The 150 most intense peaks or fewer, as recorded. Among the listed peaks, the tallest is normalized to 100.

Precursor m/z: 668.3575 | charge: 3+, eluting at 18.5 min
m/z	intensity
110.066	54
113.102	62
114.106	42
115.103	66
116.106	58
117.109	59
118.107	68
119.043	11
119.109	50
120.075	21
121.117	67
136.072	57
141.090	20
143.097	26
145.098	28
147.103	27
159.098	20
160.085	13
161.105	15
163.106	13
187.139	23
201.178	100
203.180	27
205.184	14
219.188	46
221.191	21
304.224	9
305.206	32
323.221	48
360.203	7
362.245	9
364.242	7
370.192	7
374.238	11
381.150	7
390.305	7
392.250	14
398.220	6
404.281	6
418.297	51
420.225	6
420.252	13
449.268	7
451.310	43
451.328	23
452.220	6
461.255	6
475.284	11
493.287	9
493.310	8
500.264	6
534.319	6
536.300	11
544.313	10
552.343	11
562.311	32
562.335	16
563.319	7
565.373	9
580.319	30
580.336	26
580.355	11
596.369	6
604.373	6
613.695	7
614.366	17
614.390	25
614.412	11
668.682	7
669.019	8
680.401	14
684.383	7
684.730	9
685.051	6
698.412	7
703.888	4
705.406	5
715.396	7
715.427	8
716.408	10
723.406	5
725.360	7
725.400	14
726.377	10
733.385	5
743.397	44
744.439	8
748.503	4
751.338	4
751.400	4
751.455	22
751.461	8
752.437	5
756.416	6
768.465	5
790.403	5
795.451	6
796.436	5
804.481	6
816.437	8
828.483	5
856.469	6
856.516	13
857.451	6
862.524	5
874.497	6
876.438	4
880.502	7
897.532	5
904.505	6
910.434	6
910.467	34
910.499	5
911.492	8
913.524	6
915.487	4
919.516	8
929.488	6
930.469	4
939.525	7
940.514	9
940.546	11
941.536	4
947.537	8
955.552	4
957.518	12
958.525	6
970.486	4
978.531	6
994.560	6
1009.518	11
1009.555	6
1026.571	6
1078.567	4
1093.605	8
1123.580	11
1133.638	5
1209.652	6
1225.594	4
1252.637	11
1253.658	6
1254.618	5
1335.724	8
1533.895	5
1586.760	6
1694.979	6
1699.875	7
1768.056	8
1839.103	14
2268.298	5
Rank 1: [iTRAQ8plex]-IFDDDVNEHYK[iTRAQ8plex], probability 90%
Mods: an iTRAQ 8-plex tag on the N-terminus and an iTRAQ 8-plex tag on K11; Precursor error: +12.4 ppm; Share of listed intensity explained: 32%; Cleavages seen: 9 of 10; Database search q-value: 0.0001; Residues whose order the peaks leave open: none
Fragment matches:
y_1 +K[iTRAQ8plex]	451.31
y_2 +Y	614.39
y_3 +H	751.46
y_4 +E	880.50
y_6 +VN	1093.61
b_1 +[iTRAQ8plex]-I	418.30
b_2 +F	565.37
b_3 +D	680.40
b_5 +DD	910.47
b_6 +V	1009.52
b_7 +N	1123.58
b_8 +E	1252.64
a_1	390.31
tag reporter	113.10
tag reporter	114.11
tag reporter	115.10
tag reporter	116.11
tag reporter	117.11
tag reporter	118.11
tag reporter	119.11
tag reporter	121.12

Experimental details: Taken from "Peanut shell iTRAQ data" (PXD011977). Taxonomy: Arachis hypogaea. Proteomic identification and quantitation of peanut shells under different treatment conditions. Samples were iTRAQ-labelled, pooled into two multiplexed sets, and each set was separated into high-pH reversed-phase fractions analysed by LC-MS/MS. Experimental condition: run type: fraction series; material: shell; extract: high-pH reversed-phase peptide fraction; itraq channels: mixed treatment conditions. The proteins were cleaved with trypsin. Instrument | TripleTOF 5600.